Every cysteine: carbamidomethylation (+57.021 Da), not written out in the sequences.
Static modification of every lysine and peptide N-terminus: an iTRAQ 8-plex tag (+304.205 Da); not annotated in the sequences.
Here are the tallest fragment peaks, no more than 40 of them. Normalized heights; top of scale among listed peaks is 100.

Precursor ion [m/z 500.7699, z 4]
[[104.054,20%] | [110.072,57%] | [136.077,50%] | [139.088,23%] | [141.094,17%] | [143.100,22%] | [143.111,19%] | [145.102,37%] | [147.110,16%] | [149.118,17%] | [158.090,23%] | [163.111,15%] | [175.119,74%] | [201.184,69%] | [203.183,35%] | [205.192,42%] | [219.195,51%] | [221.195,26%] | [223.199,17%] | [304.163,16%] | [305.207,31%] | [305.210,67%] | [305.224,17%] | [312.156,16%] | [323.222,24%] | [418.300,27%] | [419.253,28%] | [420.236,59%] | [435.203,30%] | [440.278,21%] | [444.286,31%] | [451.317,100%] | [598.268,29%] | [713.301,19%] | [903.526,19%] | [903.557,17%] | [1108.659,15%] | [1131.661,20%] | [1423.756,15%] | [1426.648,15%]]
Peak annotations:
175.12  y1 +R
304.16  y2 +E
435.20  y3 +M
598.27  y4 +Y
713.30  y5 +D
1426.65  y11
903.56  b5
1131.66  b7 +ID
158.09  y1-17
104.05  immonium M
136.08  immonium Y
Best hit: RIESLIDRDYMER - 0.99
Modified residues: only the fixed ones; Chemical formula: C78[13C]7H142N25[15N]O27S; Calculated monoisotopic mass: 1999.0464 Da; Precursor mass error: +2.1 ppm; Cleavages seen: 8 of 12; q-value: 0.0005

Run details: Taxon: Felis catus. Recorded for this sample: time: 7 days post-infection. The peptides result from digestion with trypsin. MS used: TripleTOF 5600.